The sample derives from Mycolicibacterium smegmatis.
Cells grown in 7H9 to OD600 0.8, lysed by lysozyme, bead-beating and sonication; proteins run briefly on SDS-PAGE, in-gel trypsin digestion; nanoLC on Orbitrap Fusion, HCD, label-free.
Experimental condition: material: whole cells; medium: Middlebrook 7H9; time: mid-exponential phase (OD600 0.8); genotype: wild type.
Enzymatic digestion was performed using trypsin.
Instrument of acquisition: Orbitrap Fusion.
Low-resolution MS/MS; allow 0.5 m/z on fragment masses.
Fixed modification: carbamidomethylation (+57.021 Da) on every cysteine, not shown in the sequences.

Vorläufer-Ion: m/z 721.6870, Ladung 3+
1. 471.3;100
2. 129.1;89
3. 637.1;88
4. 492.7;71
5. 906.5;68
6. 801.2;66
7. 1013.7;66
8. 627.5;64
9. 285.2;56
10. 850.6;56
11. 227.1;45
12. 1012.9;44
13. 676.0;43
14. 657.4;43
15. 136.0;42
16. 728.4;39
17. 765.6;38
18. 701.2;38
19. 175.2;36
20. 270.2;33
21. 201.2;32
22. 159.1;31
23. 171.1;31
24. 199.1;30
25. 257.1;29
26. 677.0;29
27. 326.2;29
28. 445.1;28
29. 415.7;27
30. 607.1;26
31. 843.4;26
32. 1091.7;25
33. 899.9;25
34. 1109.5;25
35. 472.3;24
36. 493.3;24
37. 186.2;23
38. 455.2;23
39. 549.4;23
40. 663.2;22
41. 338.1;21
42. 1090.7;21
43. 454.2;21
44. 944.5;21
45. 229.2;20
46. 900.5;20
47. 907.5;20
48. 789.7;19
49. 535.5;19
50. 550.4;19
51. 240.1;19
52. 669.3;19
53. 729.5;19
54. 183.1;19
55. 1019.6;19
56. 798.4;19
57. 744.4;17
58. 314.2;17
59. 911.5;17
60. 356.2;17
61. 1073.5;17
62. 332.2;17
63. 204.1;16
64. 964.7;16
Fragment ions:
- 175.2: y1 +R
- 471.3: y5
- 657.4: y6 +W
- 728.4: y7 +A
- 843.4: y8 +D
- 944.5: y9 +T
- 1073.5: y10 +E
- 744.4: y14²⁺
- 270.2: b2 +LR
- 257.1: b5²⁺ +DAG
- 906.5: b8 +YTE
- 1019.6: b9 +L
- 1090.7: b10 +A
- 285.2: y3-H2O
- 356.2: y4-H2O
- 136.0: imm. Y
- 159.1: imm. W
- 472.3: y5 M+1
- 729.5: y7 M+1
- 907.5: b8 M+1
Sequence: LRDAGYTELAETDAWPAAGR (prob. 99%)
Formula: C94H143N27O32 | Calculated monoisotopic mass: 2162.0392 Da | Mass error: -0.0 ppm | Species: Mycolicibacterium smegmatis